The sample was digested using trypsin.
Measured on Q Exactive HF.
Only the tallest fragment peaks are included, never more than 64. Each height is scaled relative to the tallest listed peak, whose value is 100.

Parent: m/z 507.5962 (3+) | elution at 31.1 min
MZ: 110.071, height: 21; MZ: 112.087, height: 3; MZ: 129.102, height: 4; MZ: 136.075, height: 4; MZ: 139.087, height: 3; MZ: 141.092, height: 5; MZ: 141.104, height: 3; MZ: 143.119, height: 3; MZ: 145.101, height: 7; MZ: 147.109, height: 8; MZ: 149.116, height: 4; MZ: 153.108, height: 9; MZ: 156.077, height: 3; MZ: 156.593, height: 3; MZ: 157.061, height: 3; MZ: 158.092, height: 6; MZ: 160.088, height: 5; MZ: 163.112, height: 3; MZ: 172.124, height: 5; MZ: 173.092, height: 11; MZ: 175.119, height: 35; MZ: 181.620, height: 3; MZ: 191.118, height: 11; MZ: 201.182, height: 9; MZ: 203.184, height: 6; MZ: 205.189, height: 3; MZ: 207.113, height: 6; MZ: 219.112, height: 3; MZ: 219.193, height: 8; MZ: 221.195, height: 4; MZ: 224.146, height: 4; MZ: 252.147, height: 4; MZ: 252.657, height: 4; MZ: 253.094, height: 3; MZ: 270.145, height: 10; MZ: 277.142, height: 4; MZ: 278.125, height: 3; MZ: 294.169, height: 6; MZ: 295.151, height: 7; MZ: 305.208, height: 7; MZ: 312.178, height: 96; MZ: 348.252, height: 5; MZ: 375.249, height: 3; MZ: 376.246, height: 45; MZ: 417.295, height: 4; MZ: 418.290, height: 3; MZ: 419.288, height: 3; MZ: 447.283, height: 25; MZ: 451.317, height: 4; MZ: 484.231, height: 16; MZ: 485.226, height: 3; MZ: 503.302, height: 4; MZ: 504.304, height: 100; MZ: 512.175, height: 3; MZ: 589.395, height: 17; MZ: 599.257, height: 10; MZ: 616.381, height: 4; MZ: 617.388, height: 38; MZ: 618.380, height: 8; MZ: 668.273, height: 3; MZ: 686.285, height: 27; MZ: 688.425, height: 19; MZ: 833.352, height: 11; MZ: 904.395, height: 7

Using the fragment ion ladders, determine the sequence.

The 3+ precursor ion, m/z 507.5962, has neutral mass 1519.767 Da.

y series from the C-terminal end, starting value H2O + H+ (19.018):
y1 175.119: +156.101 = R
y2 312.178: +137.059 = H
y4 484.231: +172.053 = tentatively D + G, order unknown
y5 599.257: +115.026 = D
y6 686.285: +87.028 = S
y7 833.352: +147.067 = F
y8 904.395: +71.043 = A
Going from the last y ion to the whole peptide (MH+): 616.38 = a gap (residues unknown)

b series | from N-terminus | start H+ (1.007):
b1 376.246: +375.239 = A with the terminal +304.21
b2 447.283: +71.037 = A
b3 504.304: +57.021 = G
b4 617.388: +113.084 = L/I
b5 688.425: +71.037 = A

What the steps support is (itraq8)-AAGLAFSD<gap 172.053>HR; they leave the rest open. Read L as L or I.

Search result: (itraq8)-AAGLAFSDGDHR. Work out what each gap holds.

172.053: GD, 172.048 by calculation
Calculated mass 1519.769 Da; observed 1519.767 Da.

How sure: 99%
Fragment ions:
m/z 110.071: H immonium
m/z 112.087: R-NH3 immonium
m/z 156.593: y2++
m/z 158.092: y1-NH3+
m/z 175.119: y1+
m/z 191.118: internal AF-CO
m/z 219.112: internal AF
m/z 253.094: internal DH
m/z 294.169: y2-H2O+
m/z 295.151: y2-NH3+
m/z 312.178: y2+
m/z 348.252: a1+
m/z 376.246: b1+
m/z 419.288: a2+
m/z 447.283: b2+
m/z 484.231: y4+
m/z 504.304: b3+
m/z 589.395: a4+
m/z 599.257: y5+
m/z 617.388: b4+
m/z 668.273: y6-H2O+
m/z 686.285: y6+
m/z 688.425: b5+
m/z 833.352: y7+
m/z 904.395: y8+